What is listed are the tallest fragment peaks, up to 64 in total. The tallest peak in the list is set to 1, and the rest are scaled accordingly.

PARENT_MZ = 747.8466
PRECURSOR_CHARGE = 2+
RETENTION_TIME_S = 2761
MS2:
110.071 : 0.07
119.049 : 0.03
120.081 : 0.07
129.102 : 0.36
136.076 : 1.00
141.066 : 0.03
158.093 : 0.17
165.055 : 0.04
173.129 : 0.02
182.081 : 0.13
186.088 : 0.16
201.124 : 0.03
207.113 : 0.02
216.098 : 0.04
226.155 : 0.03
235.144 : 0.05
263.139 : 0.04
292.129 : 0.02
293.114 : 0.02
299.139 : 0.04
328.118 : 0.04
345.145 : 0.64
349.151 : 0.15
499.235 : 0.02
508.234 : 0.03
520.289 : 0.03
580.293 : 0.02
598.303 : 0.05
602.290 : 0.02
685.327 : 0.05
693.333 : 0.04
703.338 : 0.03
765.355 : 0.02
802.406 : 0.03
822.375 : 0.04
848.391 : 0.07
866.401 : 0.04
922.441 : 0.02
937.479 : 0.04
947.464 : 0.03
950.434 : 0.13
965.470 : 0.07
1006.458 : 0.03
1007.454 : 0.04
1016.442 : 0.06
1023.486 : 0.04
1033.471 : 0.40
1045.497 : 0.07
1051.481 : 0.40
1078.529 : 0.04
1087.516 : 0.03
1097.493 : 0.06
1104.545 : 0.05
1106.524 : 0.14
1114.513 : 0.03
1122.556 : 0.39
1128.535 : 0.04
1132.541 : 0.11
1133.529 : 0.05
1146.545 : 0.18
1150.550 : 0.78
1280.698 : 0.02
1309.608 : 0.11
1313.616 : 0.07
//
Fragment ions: [(182.08, "y1"), (345.15, "y2"), (1045.50, "y8"), (1146.55, "y9"), (1309.61, "y10"), (186.09, "b2"), (349.15, "b3"), (693.33, "b6"), (822.38, "b7"), (950.43, "b8"), (1051.48, "b9"), (1150.55, "b10"), (1313.62, "b11"), (1128.54, "y9-H2O"), (1033.47, "b9-H2O"), (1132.54, "b10-H2O"), (1133.53, "b10-NH3"), (158.09, "a2"), (922.44, "a8"), (1023.49, "a9"), (1122.56, "a10"), (173.13, "internal TV-CO"), (201.12, "internal TV"), (235.14, "internal VY-CO"), (263.14, "internal VY"), (136.08, "Imm-Y")]
What it could be:
1. NAYTSREQTVYY, 99%
Molecular formula: C66H95N17O23 | Theoretical neutral mass: 1493.6787 Da | Error: -0.0 ppm | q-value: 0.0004 | From protein: Mitochondrial-processing peptidase subunit beta (PMPCB, O75439) | Residues: 131-142 | Species: Homo sapiens | Neutral mass: 1493.679 Da | Order not shown by the fragments: N1-A2, S5-R6

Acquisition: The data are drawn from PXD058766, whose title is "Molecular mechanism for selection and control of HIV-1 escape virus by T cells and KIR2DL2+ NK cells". The study's record names Homo sapiens and Human immunodeficiency virus 1. These peptides were analyzed without prior protease digestion. Acquired on Q Exactive HF.